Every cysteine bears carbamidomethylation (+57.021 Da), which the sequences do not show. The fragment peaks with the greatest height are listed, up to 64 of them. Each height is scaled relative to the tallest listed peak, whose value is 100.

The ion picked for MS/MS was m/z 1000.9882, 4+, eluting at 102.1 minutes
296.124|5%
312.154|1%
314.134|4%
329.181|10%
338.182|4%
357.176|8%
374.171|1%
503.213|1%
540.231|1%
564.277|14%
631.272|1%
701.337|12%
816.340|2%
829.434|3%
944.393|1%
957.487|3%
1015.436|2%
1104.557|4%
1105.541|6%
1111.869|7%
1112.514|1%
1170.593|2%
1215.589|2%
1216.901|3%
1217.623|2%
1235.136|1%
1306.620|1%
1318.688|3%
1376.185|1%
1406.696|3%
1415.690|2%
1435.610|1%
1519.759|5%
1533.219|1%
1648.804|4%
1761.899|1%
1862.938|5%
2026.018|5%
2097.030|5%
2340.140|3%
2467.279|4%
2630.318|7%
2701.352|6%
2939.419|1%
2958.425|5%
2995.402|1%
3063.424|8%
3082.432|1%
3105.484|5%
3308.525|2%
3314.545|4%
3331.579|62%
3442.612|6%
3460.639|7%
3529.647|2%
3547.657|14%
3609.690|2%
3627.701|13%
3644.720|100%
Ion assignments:
- 338.182: y2 +YR
- 564.277: y4 +PE
- 701.337: y5 +H
- 829.434: y6 +K
- 957.487: y7 +Q
- 1104.557: y8 +F
- 1217.623: y9 +L
- 1318.688: y10 +T
- 1519.759: y12 +NS
- 1648.804: y13 +E
- 1761.899: y14 +L
- 1862.938: y15 +T
- 2026.018: y16 +Y
- 2097.030: y17 +A
- 2467.279: y20 +KEL
- 2630.318: y21 +Y
- 2701.352: y22 +A
- 2958.425: y24 +EQ
- 3105.484: y25 +F
- 3331.579: y27 +PE
- 3460.639: y28 +E
- 3547.657: y29 +S
- 3644.720: y30 +P
- 1215.589: y30³⁺
- 357.176: b3 +[Acetyl]-SNL
- 1406.696: y23-NH3²⁺
- 3314.545: y27-NH3
- 3442.612: y28-H2O
- 3529.647: y29-H2O
- 3627.701: y30-NH3
- 329.181: a3
- 296.124: internal PSE-H2O
- 314.134: internal PSE
- 374.171: internal PEF
- 503.213: internal EPEF
- 540.231: internal PSEPE
- 631.272: internal PEFEQ
What it could be: {"[Acetyl]-SNLPSEPEFEQAYKELAYTLENSTLFQKHPEYR": "secure, 99%"}
Elemental formula: C181H266N44O59
Calculated monoisotopic mass: 3999.9167 Da
Error: +1.8 ppm
Explained intensity: 87%
Bond coverage: 23 of 32
Organism: Sordaria macrospora
Observed mass: 3999.924 Da
Order not shown by the fragments: S1-L3, P7-E8, E10-Q11, K14-L16, N22-S23, P30-E31, Y32-R33

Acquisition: This sample is of Sordaria macrospora origin. The sample: strain: R19027 (wild type); genotype: wild type; genome: PRJNA391581; material: mycelium; time: 7 days; medium: BMM liquid medium; method: trypsin digestion, pH 8. Proteolytic enzyme: trypsin.